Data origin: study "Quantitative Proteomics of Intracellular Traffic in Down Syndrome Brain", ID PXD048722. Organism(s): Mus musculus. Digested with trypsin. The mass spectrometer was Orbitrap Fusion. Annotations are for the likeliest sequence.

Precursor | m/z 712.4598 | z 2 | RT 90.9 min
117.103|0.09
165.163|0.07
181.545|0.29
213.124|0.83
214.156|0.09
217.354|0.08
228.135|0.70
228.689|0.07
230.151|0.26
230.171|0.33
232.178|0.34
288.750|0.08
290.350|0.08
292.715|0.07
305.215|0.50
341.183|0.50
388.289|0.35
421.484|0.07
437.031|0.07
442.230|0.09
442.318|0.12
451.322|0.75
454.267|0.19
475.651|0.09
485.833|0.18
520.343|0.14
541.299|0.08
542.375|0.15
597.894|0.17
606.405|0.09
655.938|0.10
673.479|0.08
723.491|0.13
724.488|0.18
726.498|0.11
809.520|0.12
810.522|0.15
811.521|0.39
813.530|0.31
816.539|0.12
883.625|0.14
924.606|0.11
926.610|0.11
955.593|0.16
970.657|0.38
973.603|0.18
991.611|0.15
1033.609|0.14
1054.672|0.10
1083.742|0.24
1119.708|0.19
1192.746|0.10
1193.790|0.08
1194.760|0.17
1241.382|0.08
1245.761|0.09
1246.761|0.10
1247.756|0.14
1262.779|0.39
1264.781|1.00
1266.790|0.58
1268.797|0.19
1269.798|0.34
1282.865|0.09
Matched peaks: 451.322 -> y1 +K[TMTpro] | 883.625 -> y2 +K[TMTpro] | 970.657 -> y3 +S | 1083.742 -> y4 +I | 542.375 -> y4++ | 606.405 -> y5++ +Q | 655.938 -> y6++ +V | 213.124 -> b2 +[Acetyl]-AV | 341.183 -> b3 +Q | 454.267 -> b4 +I | 541.299 -> b5 +S | 973.603 -> b6 +K[TMTpro] | 1193.790 -> y5-H2O | 597.894 -> y5-NH3++ | 955.593 -> b6-H2O | 305.215 -> cleaved tag
Best match: [Acetyl]-AVQISK[TMTpro]K[TMTpro] (99%)
Modified residues: acetylation on the N-terminus, a TMTpro tag on K6 and a TMTpro tag on K7
Formula: C52[13C]14H116N12[15N]4O17
Calculated mass: 1422.9055 Da
Intensity explained: 33%
Bonds covered: 6 of 6
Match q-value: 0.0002
From protein: Small ribosomal subunit protein uS3 (Rps3, P62908)
Position in protein: 2-8
Residues the ladder does not order: none